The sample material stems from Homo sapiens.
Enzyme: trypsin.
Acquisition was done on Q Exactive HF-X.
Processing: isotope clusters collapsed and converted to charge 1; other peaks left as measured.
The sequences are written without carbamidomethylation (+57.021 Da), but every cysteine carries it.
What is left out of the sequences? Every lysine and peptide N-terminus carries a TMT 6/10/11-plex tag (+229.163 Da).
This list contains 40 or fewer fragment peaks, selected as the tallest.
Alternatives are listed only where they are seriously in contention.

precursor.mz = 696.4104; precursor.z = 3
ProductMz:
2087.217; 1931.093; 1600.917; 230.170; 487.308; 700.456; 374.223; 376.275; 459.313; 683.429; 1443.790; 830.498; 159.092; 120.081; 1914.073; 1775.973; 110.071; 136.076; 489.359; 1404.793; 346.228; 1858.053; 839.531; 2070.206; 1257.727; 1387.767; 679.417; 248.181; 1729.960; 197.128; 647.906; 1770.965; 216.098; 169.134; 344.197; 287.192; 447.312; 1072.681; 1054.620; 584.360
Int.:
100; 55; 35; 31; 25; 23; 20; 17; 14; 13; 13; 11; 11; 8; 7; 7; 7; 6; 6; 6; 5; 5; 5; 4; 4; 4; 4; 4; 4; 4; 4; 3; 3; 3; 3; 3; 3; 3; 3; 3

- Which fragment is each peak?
  y1 376.275 | y2 489.359 | y4 700.456 | y8 1257.727 | y9 1404.793 | y11 1600.917 | b1 287.192 | b2 374.223 | b3 487.308 | b4 584.360 | b5 683.429 | b6 830.498 | b10 1387.767 | y5-NH3 839.531 | y7-NH3 1054.620 | a2 346.228 | a3 459.313 | precursor 2087.217 | internal PV-CO 169.134 | internal PV 197.128 | internal SQ 216.098 | internal PVF 344.197 | Imm-F 120.081 | Imm-W 159.092 | whole tag 230.170

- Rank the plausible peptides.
  1. GSIPVFWSQRPNLK (confident)

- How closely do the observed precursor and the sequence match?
  Since the calculated m/z is 696.4104, the error works out to 0.0 ppm.

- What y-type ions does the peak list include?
  y1, y2, y4, y8, y9 and y11.